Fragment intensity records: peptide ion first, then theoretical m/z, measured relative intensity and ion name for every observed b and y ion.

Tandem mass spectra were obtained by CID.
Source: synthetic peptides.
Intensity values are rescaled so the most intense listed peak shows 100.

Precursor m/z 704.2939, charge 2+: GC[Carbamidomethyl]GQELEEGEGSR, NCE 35
218.059 4 b2
262.151 3 y2
275.081 2 b3
319.172 24 y3
403.139 9 b4
448.215 9 y4
505.237 66 y5
532.182 13 b5
567.257 3 y10++
595.768 12 y11++
634.279 69 y6
645.266 20 b6
675.783 7 y12++
763.322 100 y7
774.309 19 b7
876.406 72 y8
903.351 23 b8
960.373 5 b9
1005.448 53 y9
1089.415 19 b10
1133.507 5 y10
1146.437 3 b11
1190.528 37 y11
1233.469 5 b12

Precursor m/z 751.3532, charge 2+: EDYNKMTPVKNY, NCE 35
245.077 2 b2
296.124 18 y2
408.140 3 b3
424.219 27 y3
441.687 2 b7++
490.765 2 y8++
522.183 6 b4
523.287 5 y4
539.747 6 b9++
547.787 4 y9++
603.795 17 b10++
620.340 100 y5
629.318 41 y10++
650.278 8 b5
660.816 60 b11++
686.832 27 y11++
721.388 34 y6
781.319 16 b6
852.428 20 y7
882.366 57 b7
979.419 1 b8
980.523 14 y8
1078.487 33 b9
1094.566 7 y9
1206.582 29 b10
1257.630 2 y10

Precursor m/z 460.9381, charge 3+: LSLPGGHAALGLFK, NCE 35
201.123 6 b2
314.207 1 b3
485.777 2 y10++
534.303 100 y11++
590.846 34 y12++
634.362 26 y13++

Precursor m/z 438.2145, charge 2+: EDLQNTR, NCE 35
175.119 9 y1
245.077 4 b2
259.638 7 y4++
276.167 35 y2
316.180 20 y5++
358.161 4 b3
390.210 100 y3
486.219 4 b4
518.268 30 y4
631.352 11 y5

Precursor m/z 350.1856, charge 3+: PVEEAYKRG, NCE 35
197.128 6 b2
232.140 3 y2
262.153 4 y4++
297.672 31 y5++
326.171 4 b3
360.235 11 y3
362.193 9 y6++
409.208 2 b7++
426.714 53 y7++
455.214 9 b4
476.248 100 y8++
523.299 6 y4
526.251 4 b5
594.336 3 y5
723.378 2 y6

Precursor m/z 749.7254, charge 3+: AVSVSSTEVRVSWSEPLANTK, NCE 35
258.145 1 b3
322.192 2 y6++
357.213 2 b4
362.203 4 y3
430.230 2 y8++
433.241 3 y4
444.245 4 b5
508.772 6 b10++
523.269 5 y9++
531.277 3 b6
546.325 2 y5
558.306 9 b11++
566.785 6 y10++
601.822 18 b12++
616.320 8 y11++
632.325 2 b7
643.377 53 y6
694.370 9 y12++
694.862 16 b13++
738.378 19 b14++
743.904 4 y13++
761.368 1 b8
772.420 13 y7
802.899 28 b15++
808.426 13 y14++
851.426 2 b16++
858.949 10 y15++
859.452 30 y8
860.436 8 b9
902.465 31 y16++
907.968 4 b17++
943.486 10 b18++
945.981 76 y17++
995.516 9 y18++
1000.508 24 b19++
1016.537 3 b10
1039.032 100 y19++
1045.531 23 y9
1051.032 2 b20++
1088.566 2 y20++
1115.605 5 b11
1132.563 5 y10
1202.638 6 b12
1231.632 3 y11
1388.717 2 b13

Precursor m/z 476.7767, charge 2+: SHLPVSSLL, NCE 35
245.186 8 y2
332.218 3 y3
338.182 3 b3
354.687 5 b7++
411.229 100 b8++
419.250 9 y4
433.261 2 y8++
534.303 10 b5
615.371 2 y6
621.336 4 b6
708.367 18 b7
821.452 31 b8

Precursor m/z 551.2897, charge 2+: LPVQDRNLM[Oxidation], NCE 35
166.053 6 y1
211.144 12 b2
279.137 4 y2
310.213 7 b3
393.180 2 y3
396.687 3 y6++
412.225 9 b7++
438.271 7 b4
446.221 10 y7++
468.767 9 b8++
494.748 100 y8++
664.308 26 y5
709.399 3 b6
792.367 38 y6
823.442 9 b7
891.435 25 y7
936.526 22 b8
988.488 4 y8